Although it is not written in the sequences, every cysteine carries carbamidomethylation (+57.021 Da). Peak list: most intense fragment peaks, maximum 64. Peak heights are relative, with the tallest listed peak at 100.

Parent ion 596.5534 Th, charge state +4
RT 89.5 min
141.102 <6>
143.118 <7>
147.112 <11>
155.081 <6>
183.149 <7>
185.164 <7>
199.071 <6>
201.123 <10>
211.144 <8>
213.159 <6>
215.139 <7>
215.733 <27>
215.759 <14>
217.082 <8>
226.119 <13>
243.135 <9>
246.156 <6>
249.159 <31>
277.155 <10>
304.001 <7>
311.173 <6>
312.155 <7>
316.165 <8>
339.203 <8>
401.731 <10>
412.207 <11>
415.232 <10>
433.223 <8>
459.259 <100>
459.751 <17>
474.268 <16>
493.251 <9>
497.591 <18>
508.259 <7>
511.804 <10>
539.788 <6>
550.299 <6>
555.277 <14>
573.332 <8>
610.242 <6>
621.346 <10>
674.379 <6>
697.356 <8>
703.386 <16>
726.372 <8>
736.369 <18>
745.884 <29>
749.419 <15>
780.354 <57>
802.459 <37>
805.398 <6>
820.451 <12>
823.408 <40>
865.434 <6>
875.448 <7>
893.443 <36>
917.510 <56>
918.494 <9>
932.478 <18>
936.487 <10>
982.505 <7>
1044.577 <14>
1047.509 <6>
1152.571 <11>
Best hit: AVEHLDDLPGALSELSDLHAH[Oxidation]K
Match confidence: less likely, 35%
Not ruled out: AVEHLDDLPGALSELSDLH[Oxidation]AHK (less likely, 35%)
Same sequence; the site is what is uncertain.
Measured neutral mass: 2382.184 Da
Peak annotations under the best match: 143.118 (a2), 147.112 (y1), 226.119 (internal PGA), 311.173 (y5^2), 339.203 (internal LPGA), 412.207 (y7^2), 497.591 (y14^3), 508.259 (y4), 550.299 (b5), 555.277 (internal PGALSE), 621.346 (y5), 697.356 (y13^2), 736.369 (y6), 745.884 (y14^2), 780.354 (b7), 805.398 (y7-H2O), 823.408 (y7), 893.443 (b8), 936.487 (y8), 1047.509 (b10), 1152.571 (y10)

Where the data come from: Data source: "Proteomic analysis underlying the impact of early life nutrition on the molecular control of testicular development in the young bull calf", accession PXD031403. Material from Bos taurus was analysed. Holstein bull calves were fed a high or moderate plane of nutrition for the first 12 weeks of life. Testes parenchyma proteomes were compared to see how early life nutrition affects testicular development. Testis tissue homogenized, digested with PreOmics iST kit; label-free DDA on Q Exactive HF-X with M-Class UPLC, C18 column, 85 min gradient. Sample details: material: testes parenchyma. Cleavage enzyme: trypsin. These are HCD spectra.